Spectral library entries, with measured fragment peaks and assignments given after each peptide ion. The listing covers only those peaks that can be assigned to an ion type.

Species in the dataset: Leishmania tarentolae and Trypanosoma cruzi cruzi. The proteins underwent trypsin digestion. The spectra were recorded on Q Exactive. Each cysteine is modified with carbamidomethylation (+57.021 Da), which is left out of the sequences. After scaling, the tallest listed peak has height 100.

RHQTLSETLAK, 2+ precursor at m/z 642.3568
(110.0716 18) (imm H)
(129.1024 100) (y1-H2O)
(130.0866 48) (y1-NH3)
(147.1128 95) (y1)
(200.1396 20) (y2-H2O)
(218.1501 95) (y2)
(331.2325 17) (y3)
(432.2835 23) (y4)
(468.2366 15) (b8-H2O++)
(636.3623 28) (b5)
(852.4325 21) (b7)
(935.4767 18) (b8-H2O)
(953.4727 31) (b8)
(1066.5601 27) (b9)
(1127.5964 14) (y10)
(1137.5890 46) (b10)
Certainty: 99%